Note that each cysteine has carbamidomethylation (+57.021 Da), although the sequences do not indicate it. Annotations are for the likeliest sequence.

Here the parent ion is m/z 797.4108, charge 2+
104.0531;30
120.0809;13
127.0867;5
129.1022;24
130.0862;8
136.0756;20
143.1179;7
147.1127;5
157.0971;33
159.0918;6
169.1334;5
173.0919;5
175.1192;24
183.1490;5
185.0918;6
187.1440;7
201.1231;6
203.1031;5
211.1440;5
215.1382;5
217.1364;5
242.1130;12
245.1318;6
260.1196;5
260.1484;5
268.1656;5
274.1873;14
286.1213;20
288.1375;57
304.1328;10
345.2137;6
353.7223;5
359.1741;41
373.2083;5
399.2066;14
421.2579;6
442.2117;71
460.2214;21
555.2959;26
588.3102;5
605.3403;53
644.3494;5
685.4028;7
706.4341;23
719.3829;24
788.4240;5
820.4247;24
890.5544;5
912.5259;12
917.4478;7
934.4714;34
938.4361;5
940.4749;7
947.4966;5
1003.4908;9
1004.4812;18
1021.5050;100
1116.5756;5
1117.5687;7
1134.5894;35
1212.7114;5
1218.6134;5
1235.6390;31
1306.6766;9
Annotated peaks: 104.0531 imm M; 120.0809 imm F; 129.1022 a1; 157.0971 b1; 173.0919 internal AT; 175.1192 y1; 185.0918 internal PS; 187.1440 internal TL-CO; 201.1231 internal LS; 215.1382 internal TL; 274.1873 y2; 286.1213 internal MAT-H2O; 288.1375 b2; 304.1328 internal MAT; 359.1741 b3; 373.2083 internal ATLS; 421.2579 y3; 442.2117 b4-H2O; 460.2214 b4; 555.2959 b5-H2O; 588.3102 y5-NH3; 605.3403 y5; 719.3829 y6; 820.4247 y7; 917.4478 y8-NH3; 934.4714 y8; 1003.4908 y9-H2O; 1004.4812 y9-NH3; 1021.5050 y9; 1116.5756 y10-H2O; 1117.5687 y10-NH3; 1134.5894 y10; 1218.6134 y11-NH3; 1235.6390 y11; 1306.6766 y12
Top hit: [+43.0058]-LMATLSNTNPSFVR (confidence 99%)
Calculated monoisotopic mass: 1592.7981 Da; Precursor error: +5.6 ppm; Share of listed intensity explained: 79%; Cleavages seen: 12 of 13; Organism: Homo sapiens; Order taken from the database: P10-S11

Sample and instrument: The biological material was derived from Homo sapiens. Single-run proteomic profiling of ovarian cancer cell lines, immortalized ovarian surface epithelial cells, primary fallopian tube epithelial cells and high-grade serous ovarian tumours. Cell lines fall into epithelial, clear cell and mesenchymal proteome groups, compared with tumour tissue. Recorded for this sample: material: cell line; strain: SNU119. Peptides were produced with trypsin as the protease. The fragmentation method was HCD.